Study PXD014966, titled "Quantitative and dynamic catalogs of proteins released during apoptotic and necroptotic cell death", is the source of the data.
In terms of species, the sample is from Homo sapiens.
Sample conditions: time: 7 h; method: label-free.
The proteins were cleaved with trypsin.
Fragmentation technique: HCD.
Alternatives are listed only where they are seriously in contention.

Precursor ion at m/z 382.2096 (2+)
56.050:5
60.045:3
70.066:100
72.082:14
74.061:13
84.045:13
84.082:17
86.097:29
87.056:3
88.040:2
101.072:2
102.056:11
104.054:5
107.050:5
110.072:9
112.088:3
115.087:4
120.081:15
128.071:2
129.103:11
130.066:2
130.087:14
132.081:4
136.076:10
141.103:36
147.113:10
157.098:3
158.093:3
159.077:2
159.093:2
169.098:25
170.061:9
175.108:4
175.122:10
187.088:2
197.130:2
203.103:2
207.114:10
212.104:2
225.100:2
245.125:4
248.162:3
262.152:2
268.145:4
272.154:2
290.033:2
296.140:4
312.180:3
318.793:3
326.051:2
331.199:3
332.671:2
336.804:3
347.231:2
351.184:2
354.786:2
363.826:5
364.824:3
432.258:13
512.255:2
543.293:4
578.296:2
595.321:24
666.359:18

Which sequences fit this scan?
PAYGLSR (confidence 0.98)

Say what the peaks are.
- y1+, 175.122
- y2+, 262.152
- y4+, 432.258
- y5+, 595.321
- y6+, 666.359
- b2+, 169.098
- y1-NH3+, 158.093
- y2-NH3+, 245.125
- y5-NH3+, 578.296
- a2+, 141.103
- S immonium, 60.045
- P immonium, 70.066
- L/I immonium, 86.097
- R-NH3 immonium, 112.088
- Y immonium, 136.076

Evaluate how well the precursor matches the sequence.
From the calculated m/z, 382.2085, an error of +2.9 ppm follows.

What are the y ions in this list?
y1, y2, y4, y5 and y6.